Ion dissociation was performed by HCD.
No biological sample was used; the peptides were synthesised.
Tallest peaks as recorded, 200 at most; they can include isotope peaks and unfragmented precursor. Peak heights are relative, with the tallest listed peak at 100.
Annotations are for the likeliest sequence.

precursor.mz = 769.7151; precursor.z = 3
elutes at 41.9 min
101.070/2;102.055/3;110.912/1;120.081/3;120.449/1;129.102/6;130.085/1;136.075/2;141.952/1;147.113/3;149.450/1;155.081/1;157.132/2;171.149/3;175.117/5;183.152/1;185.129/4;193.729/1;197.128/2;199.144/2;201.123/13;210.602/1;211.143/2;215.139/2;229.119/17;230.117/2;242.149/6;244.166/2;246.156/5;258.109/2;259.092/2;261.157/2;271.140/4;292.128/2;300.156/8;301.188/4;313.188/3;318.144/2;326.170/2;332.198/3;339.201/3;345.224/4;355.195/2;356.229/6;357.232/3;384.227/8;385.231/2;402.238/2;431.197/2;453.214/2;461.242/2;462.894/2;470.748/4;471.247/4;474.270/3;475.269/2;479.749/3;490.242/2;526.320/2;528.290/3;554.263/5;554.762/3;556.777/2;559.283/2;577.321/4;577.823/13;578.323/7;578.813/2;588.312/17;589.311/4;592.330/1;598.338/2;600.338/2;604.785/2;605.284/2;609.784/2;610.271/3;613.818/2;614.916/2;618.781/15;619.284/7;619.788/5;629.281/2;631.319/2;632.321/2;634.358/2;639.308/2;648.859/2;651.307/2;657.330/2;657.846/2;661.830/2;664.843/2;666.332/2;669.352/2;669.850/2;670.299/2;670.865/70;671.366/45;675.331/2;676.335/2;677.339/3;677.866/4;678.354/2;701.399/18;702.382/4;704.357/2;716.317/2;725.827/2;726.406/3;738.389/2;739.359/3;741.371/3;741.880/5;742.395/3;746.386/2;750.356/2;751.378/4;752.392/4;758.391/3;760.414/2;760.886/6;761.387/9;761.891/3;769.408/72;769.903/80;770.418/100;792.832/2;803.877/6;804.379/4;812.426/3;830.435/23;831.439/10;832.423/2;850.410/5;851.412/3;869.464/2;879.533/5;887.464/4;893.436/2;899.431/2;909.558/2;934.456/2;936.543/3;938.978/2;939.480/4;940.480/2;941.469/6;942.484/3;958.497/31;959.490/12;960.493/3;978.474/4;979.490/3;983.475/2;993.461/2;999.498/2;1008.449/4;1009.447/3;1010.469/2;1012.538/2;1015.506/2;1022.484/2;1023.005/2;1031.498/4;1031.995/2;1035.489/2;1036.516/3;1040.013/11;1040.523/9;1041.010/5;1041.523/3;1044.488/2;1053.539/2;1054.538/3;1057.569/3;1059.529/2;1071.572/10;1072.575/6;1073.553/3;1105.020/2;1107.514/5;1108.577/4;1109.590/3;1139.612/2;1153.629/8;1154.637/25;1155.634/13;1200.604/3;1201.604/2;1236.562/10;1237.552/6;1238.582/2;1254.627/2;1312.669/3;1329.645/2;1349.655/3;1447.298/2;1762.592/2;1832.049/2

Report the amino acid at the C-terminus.
That is arginine (R).

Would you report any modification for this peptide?
Nope.

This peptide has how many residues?
Number of residues: 19.

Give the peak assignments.
101.070: imm(Q) | 102.055: imm(E) | 136.075: imm(Y) | 175.117: y1 | 201.123: a2 | 229.119: b2 | 242.149: int(IQ) | 246.156: y2 | 258.109: int(QE) | 259.092: int(EE) | 271.140: b5-H2O++ | 292.128: int(QY) | 300.156: b3 | 345.224: y3 | 431.197: b4 | 470.748: y8-H2O++ | 471.247: y8-H2O++ isotope | 474.270: y4 | 475.269: y4 isotope | 479.749: y8++ | 554.263: b9++ | 554.762: b9++ isotope | 559.283: b5 | 588.312: y5 | 589.311: y5 isotope | 609.784: b10-H2O++ | 610.271: b10-NH3++ | 618.781: b10++ | 619.284: b10++ isotope | 619.788: b10++ 2nd isotope | 666.332: b11-H2O++ | 669.352: b6-H2O | 675.331: b11++ | 701.399: y6 | 739.359: b12++ | 803.877: b13++ | 804.379: b13++ isotope | 812.426: y7-H2O | 830.435: y7 | 831.439: y7 isotope | 850.410: b7 | 851.412: b7 isotope | 938.978: y15++ | 941.469: y8-NH3 | 958.497: y8 | 978.474: b8 | 1022.484: b17-H2O++ | 1031.498: b17++ | 1031.995: b17++ isotope | 1040.013: y17++ | 1040.523: y17++ isotope | 1054.538: y9-NH3 | 1071.572: y9 | 1072.575: y9 isotope | 1107.514: b9 | 1200.604: y10 | 1201.604: y10 isotope | 1236.562: b10 | 1329.645: y11 | 1349.655: b11

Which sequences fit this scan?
{"VEAMKQYQEEIQELNEVAR": "high, 99%"}